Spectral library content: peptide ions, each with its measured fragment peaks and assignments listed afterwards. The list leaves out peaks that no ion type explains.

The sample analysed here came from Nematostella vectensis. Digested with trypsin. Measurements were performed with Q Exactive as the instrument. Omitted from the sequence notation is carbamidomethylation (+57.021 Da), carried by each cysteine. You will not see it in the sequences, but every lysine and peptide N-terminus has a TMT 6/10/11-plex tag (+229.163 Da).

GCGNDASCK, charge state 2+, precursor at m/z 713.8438
230.169 100 cleaved tag
259.196 6 a1
287.190 15 b1
376.274 19 y1
419.226 10 a2
447.221 11 b2
476.247 2 a3
504.241 5 b3
536.304 17 y2
590.290 4 a4
618.285 12 b4
623.336 20 y3
694.373 60 y4
733.310 80 b5
804.346 16 b6
809.398 9 y5
863.384 4 a7
891.378 14 b7
906.415 2 y6-NH3
923.444 4 y6
980.463 13 y7
1023.417 5 a8
1051.409 7 b8
1140.493 7 y8
Match confidence: 0.99

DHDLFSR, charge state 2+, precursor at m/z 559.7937
110.071 26 immonium H
112.087 16 immonium R-NH3
120.080 25 immonium F
157.108 4 y1-H2O
158.092 22 y1-NH3
175.118 78 y1
207.112 3 internal-FS-CO
230.169 55 cleaved tag
235.107 5 internal-FS
245.124 18 y2-NH3
253.092 10 internal-HD
262.150 10 y2
345.196 49 b1
355.686 25 b4++
366.176 5 internal-HDL
387.696 5 y6++
392.192 10 y3-NH3
409.218 8 y3
454.259 6 a2
482.255 11 b2
504.292 5 y4-H2O
522.302 77 y4
579.269 3 b3-H2O
597.281 100 b3
620.300 4 y5-NH3
637.328 8 y5
682.368 4 a4
710.365 27 b4
756.375 5 y6-H2O
774.387 65 y6
829.437 8 a5
857.432 13 b5
926.451 6 b6-H2O
Match confidence: 0.99

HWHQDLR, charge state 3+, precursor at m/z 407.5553
101.071 7 immonium Q
110.071 100 immonium H
112.087 10 immonium R-NH3
158.092 15 y1-NH3
159.091 44 immonium W
175.118 51 y1
184.117 5 b1++
230.169 53 cleaved tag
266.123 4 internal-HQ
271.175 7 y2-NH3
288.202 97 y2
296.149 5 internal-WH-CO
324.144 5 internal-WH
339.232 19 a1
345.685 5 b3++
367.228 69 b1
381.151 6 internal-HQD
403.228 10 y3
514.259 6 y4-NH3
525.312 10 a2
531.286 21 y4
553.306 13 b2
662.369 31 a3
668.344 18 y5
690.365 3 b3
854.426 4 y6
933.450 10 b5
Match confidence: 0.99

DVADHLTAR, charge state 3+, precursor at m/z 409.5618
110.071 100 immonium H
112.087 3 immonium R-NH3
145.097 2 internal-TA-CO
158.092 8 y1-NH3
173.091 4 internal-TA
175.118 26 y1
187.071 1 internal-AD
197.128 2 internal-LT-H2O
215.138 1 internal-LT
223.154 3 internal-HL-CO
225.097 2 internal-DH-CO
229.129 5 y2-NH3
230.169 4 cleaved tag
246.155 4 y2
251.149 3 internal-HL
253.092 3 internal-DH
329.192 1 y3-H2O
330.176 4 y3-NH3
345.196 13 b1
347.202 32 y3
416.269 6 a2
442.276 3 y4-H2O
443.256 2 y4-NH3
444.264 14 b2
460.286 33 y4
487.306 1 a3
515.301 10 b3
579.335 2 y5-H2O
597.344 15 y5
630.327 57 b4
712.370 3 y6
739.391 8 a5
749.374 7 b5-H2O
767.386 15 b5
783.407 2 y7
882.475 1 y8
963.506 2 b7-H2O
Match confidence: 0.99

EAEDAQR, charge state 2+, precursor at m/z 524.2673
101.071 11 immonium Q
102.055 2 immonium E
112.087 10 immonium R-NH3
157.108 2 y1-H2O
158.092 13 y1-NH3
175.119 66 y1
187.071 2 internal-DA
200.103 7 internal-AQ
230.170 25 cleaved tag
286.150 8 y2-NH3
303.177 4 y2
315.129 1 internal-DAQ
316.113 3 internal-AED
331.217 10 a1
357.187 4 y3-NH3
359.212 18 b1
374.214 76 y3
387.149 1 internal-AEDA
402.254 3 a2
430.249 14 b2
472.215 2 y4-NH3
489.241 11 y4
531.297 5 a3
559.291 20 b3
618.281 2 y5
656.306 3 b4-H2O
674.318 100 b4
689.320 19 y6
717.360 4 a5
727.346 2 b5-H2O
745.355 27 b5
845.417 4 a6
873.410 7 b6
Match confidence: 0.99